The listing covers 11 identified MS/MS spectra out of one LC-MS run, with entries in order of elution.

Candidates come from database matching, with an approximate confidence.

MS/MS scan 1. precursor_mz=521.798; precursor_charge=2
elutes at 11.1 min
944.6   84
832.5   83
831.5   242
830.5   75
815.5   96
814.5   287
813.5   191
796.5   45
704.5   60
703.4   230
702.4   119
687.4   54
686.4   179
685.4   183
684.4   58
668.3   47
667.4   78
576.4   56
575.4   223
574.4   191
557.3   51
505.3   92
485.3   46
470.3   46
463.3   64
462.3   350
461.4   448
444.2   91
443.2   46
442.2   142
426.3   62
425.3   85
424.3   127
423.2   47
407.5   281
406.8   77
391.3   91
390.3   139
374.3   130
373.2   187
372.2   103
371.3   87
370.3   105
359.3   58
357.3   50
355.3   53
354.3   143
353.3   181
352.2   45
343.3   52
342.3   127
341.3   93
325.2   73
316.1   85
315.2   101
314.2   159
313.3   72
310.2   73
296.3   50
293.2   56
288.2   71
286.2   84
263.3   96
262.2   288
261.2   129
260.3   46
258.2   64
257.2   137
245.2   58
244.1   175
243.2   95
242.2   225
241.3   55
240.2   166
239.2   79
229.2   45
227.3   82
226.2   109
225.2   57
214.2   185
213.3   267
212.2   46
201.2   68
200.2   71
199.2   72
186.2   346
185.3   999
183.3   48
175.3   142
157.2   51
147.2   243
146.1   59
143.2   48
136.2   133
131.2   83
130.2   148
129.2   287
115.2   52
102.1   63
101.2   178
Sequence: VLQQIAQDK
Confidence: confident
PTMs: none
Calculated mass: 1041.5819 Da
Fragment annotation:
129.2 y1-H2O
147.2 y1
185.3 a2
213.3 b2
262.2 y2
313.3 a3
341.3 b3
372.2 y3-H2O
373.2 y3-NH3
390.3 y3
461.4 y4
557.3 y5-NH3
574.4 y5
684.4 y6-H2O
685.4 y6-NH3
702.4 y6
813.5 y7-NH3
830.5 y7

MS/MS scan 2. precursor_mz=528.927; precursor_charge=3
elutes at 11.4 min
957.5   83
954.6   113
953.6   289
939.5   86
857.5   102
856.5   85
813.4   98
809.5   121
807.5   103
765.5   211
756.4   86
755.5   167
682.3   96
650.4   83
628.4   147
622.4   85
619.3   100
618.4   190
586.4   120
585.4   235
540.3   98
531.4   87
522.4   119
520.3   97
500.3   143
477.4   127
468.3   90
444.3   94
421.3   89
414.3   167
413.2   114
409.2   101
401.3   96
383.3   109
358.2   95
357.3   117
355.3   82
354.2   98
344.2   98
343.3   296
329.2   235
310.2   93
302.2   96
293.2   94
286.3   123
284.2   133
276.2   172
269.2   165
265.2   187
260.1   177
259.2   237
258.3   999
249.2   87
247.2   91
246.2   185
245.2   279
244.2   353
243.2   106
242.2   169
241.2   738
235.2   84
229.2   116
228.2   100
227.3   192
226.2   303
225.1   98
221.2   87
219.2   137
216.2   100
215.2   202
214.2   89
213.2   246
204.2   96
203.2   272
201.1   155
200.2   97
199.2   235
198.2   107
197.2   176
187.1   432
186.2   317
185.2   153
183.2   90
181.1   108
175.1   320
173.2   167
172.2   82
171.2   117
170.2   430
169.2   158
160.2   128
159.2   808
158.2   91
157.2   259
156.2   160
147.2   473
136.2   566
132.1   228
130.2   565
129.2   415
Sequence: WVSDGSPTHSSTPVK
Confidence: confident
PTMs: none
Calculated mass: 1583.7580 Da
Fragment annotation:
129.2 y1-H2O
147.2 y1
159.2 Imm-W
258.3 a2
286.3 b2
343.3 y3
444.3 y4
477.4 y9^2+
531.4 y5
618.4 y6
619.3 y6 isotope
650.4 y13^2+
755.5 y7
756.4 y7 isotope
856.5 y8
953.6 y9
954.6 y9 isotope

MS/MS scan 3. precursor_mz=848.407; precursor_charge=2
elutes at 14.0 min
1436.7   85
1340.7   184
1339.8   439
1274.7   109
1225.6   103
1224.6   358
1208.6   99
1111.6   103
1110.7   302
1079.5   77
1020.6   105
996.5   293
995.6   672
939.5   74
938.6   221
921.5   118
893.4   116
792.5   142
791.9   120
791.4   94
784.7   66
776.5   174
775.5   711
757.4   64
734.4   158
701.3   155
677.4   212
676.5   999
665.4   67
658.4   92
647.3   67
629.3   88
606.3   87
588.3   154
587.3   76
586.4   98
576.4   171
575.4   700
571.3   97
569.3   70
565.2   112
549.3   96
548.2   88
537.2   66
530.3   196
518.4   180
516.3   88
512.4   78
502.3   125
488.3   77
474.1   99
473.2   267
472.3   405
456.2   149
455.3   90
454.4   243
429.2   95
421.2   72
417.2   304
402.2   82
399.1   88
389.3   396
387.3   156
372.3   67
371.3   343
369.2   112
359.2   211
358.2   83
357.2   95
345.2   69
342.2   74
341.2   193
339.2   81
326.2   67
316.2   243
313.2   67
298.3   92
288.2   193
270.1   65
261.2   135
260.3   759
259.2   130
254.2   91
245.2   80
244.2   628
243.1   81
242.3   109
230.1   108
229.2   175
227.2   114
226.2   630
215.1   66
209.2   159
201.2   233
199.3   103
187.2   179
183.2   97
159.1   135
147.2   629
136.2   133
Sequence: IDKDNDGYVTGEELK
Confidence: confident
PTMs: none
Calculated mass: 1694.7999 Da
Fragment annotation:
136.2 Imm-Y
147.2 y1
201.2 a2
229.2 b2
242.3 y2-H2O
260.3 y2
339.2 b3-H2O
357.2 b3
389.3 y3
454.4 b4-H2O
472.3 b4
518.4 y4
569.3 b5-NH3
575.4 y5
576.4 y5 isotope
586.4 b5
658.4 y6-H2O
676.5 y6
677.4 y6 isotope
701.3 b6
734.4 y13^2+
757.4 y7-H2O
775.5 y7
776.5 y7 isotope
791.9 y14^2+
893.4 a8
921.5 b8
938.6 y8
939.5 y8 isotope
995.6 y9
996.5 y9 isotope
1020.6 b9
1110.7 y10
1111.6 y10 isotope
1224.6 y11
1225.6 y11 isotope
1339.8 y12
1340.7 y12 isotope
1436.7 b13

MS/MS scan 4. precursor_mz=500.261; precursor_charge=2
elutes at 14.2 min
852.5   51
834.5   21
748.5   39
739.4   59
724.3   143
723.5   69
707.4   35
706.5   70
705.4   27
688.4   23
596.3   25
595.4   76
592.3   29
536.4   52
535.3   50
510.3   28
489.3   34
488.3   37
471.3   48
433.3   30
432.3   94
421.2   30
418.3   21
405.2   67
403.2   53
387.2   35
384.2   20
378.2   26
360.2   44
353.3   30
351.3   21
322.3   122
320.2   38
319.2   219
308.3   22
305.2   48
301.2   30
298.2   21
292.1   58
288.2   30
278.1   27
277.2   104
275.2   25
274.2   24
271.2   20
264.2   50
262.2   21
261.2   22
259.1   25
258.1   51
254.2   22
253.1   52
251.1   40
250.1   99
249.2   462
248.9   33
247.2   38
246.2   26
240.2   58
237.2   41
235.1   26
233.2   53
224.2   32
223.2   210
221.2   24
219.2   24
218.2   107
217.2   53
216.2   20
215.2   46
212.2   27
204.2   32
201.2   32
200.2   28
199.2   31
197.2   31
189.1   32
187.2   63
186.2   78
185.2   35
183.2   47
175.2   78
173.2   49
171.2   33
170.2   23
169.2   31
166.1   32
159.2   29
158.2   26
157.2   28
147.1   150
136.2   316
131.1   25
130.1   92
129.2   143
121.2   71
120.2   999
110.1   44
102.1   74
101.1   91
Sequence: FEQYITAK
Confidence: confident
PTMs: none
Calculated mass: 998.5073 Da
Fragment annotation:
129.2 y1-H2O
136.2 Imm-Y
147.1 y1
201.2 y2-NH3
218.2 y2
249.2 a2
277.2 b2
301.2 y3-H2O
319.2 y3
405.2 b3
432.3 y4
433.3 y4 isotope
595.4 y5
596.3 y5 isotope
705.4 y6-H2O
706.5 y6-NH3
707.4 y6-NH3 isotope
723.5 y6
834.5 y7-H2O
852.5 y7

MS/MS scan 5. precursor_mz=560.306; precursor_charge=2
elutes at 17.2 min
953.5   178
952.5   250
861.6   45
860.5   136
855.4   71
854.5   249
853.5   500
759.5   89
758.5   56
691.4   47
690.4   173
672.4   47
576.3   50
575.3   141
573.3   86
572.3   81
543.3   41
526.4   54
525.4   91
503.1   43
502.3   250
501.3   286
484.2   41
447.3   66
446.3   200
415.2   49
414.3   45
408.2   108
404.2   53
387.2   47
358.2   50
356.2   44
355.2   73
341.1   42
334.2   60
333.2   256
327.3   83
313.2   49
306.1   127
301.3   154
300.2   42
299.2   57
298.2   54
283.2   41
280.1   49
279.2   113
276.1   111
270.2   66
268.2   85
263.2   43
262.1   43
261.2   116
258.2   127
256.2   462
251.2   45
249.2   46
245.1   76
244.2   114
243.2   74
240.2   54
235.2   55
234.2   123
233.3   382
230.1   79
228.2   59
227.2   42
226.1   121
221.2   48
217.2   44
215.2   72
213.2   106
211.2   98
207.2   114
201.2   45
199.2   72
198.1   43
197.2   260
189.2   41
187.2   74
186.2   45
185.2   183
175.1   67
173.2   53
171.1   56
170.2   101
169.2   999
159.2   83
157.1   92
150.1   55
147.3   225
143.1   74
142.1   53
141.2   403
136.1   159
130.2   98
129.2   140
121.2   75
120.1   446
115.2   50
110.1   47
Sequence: LFTSVAPQEK
Confidence: probable
PTMs: none
Calculated mass: 1118.5972 Da
Fragment annotation:
120.1 Imm-F
129.2 y1-H2O
147.3 y1
233.3 a2
243.2 b2-H2O
258.2 y2-H2O
261.2 b2
276.1 y2
387.2 y3-NH3
404.2 y3
484.2 y4-NH3
501.3 y4
572.3 y5
758.5 y7

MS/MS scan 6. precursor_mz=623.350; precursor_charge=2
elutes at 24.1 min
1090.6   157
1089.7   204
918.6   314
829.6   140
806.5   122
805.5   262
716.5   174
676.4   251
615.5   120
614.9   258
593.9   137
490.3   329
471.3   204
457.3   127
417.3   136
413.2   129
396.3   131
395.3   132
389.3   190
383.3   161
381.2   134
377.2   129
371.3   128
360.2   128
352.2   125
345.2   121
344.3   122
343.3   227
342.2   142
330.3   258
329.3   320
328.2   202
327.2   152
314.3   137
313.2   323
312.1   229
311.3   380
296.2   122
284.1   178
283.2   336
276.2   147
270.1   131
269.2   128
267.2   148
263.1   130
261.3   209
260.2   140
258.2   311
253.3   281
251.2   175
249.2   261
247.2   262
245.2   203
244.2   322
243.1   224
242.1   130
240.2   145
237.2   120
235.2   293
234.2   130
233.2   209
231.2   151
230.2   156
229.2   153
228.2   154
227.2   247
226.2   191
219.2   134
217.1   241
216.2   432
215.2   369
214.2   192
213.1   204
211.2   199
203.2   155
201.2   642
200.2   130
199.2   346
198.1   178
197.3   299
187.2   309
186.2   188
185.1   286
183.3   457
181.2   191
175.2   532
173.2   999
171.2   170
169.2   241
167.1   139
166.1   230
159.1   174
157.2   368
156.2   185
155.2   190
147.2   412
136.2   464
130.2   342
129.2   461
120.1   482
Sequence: RPYLGEIIER
Confidence: probable
PTMs: none
Calculated mass: 1244.6877 Da
Fragment annotation:
129.2 a1
136.2 Imm-Y
157.2 y1-H2O
175.2 y1
226.2 a2
237.2 b2-NH3
389.3 a3
417.3 y3 or b3
716.5 y6 or b6
829.6 y7 or b7
1089.7 y9
1090.6 y9 isotope

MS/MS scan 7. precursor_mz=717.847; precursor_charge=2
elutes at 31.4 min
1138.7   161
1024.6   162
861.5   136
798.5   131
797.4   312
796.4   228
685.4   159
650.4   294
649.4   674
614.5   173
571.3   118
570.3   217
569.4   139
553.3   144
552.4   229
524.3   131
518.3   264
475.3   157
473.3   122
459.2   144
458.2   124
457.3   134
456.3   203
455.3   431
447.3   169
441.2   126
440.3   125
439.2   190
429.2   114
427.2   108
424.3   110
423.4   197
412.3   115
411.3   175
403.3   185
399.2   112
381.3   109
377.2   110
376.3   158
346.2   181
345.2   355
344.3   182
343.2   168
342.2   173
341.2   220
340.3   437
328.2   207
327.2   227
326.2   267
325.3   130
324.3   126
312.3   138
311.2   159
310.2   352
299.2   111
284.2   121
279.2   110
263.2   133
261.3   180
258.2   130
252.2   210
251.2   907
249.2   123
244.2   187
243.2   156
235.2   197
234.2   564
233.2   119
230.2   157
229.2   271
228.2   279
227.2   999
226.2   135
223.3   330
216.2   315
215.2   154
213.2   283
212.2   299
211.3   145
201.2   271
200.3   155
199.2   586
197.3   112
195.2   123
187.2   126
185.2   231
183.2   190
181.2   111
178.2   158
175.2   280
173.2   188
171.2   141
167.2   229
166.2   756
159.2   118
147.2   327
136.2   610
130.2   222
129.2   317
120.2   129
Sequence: LSPNNIYDDLDR
Confidence: probable
PTMs: none
Calculated mass: 1433.6787 Da
Fragment annotation:
136.2 Imm-Y
173.2 a2
175.2 y1
183.2 b2-H2O
201.2 b2
403.3 y3
455.3 y7^2+
518.3 y4
796.4 y6

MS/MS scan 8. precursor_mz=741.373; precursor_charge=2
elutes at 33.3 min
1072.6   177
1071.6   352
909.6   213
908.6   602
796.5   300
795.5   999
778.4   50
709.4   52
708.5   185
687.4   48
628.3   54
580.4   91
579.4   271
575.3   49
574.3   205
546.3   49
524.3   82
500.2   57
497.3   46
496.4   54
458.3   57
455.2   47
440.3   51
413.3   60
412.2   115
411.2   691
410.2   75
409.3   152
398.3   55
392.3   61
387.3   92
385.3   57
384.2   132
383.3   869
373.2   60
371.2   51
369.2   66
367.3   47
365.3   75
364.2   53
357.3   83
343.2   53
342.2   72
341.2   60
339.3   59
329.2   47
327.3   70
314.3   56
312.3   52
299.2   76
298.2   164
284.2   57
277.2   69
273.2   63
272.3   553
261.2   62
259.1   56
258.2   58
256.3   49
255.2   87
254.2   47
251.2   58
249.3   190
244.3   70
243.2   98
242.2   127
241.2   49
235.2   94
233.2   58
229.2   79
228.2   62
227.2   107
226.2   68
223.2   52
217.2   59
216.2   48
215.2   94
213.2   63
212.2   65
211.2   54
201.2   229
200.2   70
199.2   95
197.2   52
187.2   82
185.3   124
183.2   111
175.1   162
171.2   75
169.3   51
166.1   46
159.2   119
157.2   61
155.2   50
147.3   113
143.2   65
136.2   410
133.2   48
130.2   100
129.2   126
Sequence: [Gln->pyro-Glu]-QADIYISEGLHPR
Confidence: confident
PTMs: cyclisation to pyroglutamate on the N-terminus
Calculated mass: 1480.7310 Da
Fragment annotation:
136.2 Imm-Y
155.2 a2
157.2 y1-H2O
166.1 b2-NH3
175.1 y1
183.2 b2
254.2 y2-H2O
255.2 y2-NH3
272.3 y2
298.2 b3
383.3 a4
392.3 y3-NH3
409.3 y3
411.2 b4
412.2 b4 isotope
546.3 a5
574.3 b5
575.3 b5 isotope
579.4 y5
580.4 y5 isotope
687.4 b6
708.5 y6
709.4 y6 isotope
778.4 y7-NH3
795.5 y7
796.5 y7 isotope
908.6 y8
909.6 y8 isotope
1071.6 y9
1072.6 y9 isotope

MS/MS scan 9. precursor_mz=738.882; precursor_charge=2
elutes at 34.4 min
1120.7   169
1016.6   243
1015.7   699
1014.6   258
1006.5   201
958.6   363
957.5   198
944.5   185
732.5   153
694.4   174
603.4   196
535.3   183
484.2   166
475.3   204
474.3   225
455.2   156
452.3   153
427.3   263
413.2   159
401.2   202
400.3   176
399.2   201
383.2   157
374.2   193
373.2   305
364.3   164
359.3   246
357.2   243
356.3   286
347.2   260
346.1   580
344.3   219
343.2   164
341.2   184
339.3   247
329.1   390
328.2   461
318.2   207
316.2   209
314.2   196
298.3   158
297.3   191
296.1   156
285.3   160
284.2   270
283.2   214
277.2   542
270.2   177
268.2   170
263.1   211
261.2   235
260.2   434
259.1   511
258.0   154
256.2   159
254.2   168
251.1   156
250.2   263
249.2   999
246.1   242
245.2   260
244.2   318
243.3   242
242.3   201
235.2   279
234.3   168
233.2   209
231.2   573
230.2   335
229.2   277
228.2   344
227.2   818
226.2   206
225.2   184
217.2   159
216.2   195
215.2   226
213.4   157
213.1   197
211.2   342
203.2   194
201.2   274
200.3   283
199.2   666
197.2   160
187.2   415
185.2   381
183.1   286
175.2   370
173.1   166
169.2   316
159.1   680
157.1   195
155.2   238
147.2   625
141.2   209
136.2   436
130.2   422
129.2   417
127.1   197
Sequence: EFSVGPEEQTLLK
Confidence: confident
PTMs: none
Calculated mass: 1475.7508 Da
Fragment annotation:
129.2 y1-H2O
147.2 y1
242.3 y2-H2O
243.3 y2-NH3
249.2 a2
259.1 b2-H2O
277.2 b2
346.1 b3-H2O
364.3 b3
373.2 y3
474.3 y4
957.5 y8
1014.6 y9

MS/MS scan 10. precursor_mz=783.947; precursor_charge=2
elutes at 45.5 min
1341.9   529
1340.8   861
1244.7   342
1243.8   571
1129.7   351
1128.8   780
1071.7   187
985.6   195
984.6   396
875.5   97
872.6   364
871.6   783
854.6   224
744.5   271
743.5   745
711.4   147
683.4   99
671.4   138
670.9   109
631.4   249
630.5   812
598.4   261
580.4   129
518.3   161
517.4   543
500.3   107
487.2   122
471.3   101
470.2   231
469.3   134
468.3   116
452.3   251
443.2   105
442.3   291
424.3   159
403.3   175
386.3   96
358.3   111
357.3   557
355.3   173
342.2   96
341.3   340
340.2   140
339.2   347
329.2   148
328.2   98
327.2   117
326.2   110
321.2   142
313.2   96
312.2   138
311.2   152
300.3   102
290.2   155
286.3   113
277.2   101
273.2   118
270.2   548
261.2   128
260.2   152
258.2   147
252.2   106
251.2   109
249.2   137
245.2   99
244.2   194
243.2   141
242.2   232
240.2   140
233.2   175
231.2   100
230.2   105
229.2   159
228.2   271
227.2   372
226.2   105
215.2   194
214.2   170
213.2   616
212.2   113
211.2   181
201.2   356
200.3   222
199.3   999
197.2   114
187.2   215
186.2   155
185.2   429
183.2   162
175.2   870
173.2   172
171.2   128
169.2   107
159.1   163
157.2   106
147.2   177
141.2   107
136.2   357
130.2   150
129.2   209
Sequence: ILPDGSLQIINLDR
Confidence: confident
PTMs: none
Calculated mass: 1565.8777 Da
Fragment annotation:
157.2 y1-H2O
175.2 y1
199.3 a2
227.2 b2
273.2 y2-NH3
290.2 y2
386.3 y3-NH3
403.3 y3
468.3 a5
500.3 y4-NH3
517.4 y4
518.3 y4 isotope
630.5 y5
631.4 y5 isotope
743.5 y6
744.5 y6 isotope
854.6 y7-NH3
871.6 y7
872.6 y7 isotope
984.6 y8
985.6 y8 isotope
1071.7 y9
1128.8 y10
1129.7 y10 isotope
1243.8 y11
1244.7 y11 isotope
1340.8 y12
1341.9 y12 isotope

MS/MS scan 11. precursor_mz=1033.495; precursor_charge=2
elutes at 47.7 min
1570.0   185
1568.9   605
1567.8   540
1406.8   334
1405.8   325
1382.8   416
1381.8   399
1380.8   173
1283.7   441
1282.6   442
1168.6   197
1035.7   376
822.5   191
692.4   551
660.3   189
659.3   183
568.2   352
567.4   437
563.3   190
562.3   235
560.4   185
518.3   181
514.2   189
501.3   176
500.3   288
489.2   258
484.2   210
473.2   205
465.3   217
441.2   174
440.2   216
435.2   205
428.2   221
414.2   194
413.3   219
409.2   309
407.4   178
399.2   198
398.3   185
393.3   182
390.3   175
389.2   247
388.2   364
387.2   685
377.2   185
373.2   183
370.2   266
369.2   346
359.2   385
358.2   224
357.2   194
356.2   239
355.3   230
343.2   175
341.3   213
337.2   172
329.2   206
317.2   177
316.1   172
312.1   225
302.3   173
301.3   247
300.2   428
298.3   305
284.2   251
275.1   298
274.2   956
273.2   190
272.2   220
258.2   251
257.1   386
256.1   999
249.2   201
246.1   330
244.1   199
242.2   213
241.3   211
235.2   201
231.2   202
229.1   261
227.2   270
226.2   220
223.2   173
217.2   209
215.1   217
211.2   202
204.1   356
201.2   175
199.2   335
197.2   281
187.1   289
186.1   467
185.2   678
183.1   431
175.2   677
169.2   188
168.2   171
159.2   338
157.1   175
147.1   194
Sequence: DSAIIWVNDIEQDSAYAR
Confidence: probable
PTMs: none
Calculated mass: 2064.9752 Da
Fragment annotation:
157.1 y1-H2O
159.2 Imm-W
175.2 y1 or a2
185.2 b2-H2O
229.1 y2-NH3
246.1 y2 or a3
256.1 b3-H2O
274.2 b3
369.2 b4-H2O
387.2 b4
409.2 y3
500.3 b5
567.4 y5
1380.8 y12
1568.9 b14-H2O
1570.0 b14-H2O isotope

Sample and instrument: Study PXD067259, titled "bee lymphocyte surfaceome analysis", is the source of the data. Sample species: Apis mellifera. The study maps the cell surface proteome (surfaceome) of honey bee hemocytes to catalogue proteins that mediate immune cell interactions. Hemocytes were shaved with trypsin to release surface peptides, which were analysed by shotgun proteomics alongside transcriptomics. Hemolymph hemocytes pelleted, washed with EDTA-DPBS or EDTA-ABC, cell-surface shaving with trypsin 1 h at 37°C, supernatant further digested 16 h, Omix tip cleanup; nano LC (uPAC column) on Orbitrap Exploris 240, 60 min DDA shotgun. Recorded for this sample: material: hemocytes; extract: cell-surface tryptic shaving peptides. Digestion enzyme: trypsin. Measured on Orbitrap Exploris 240 (HCD). Low-resolution MS/MS; allow 0.5 m/z on fragment masses.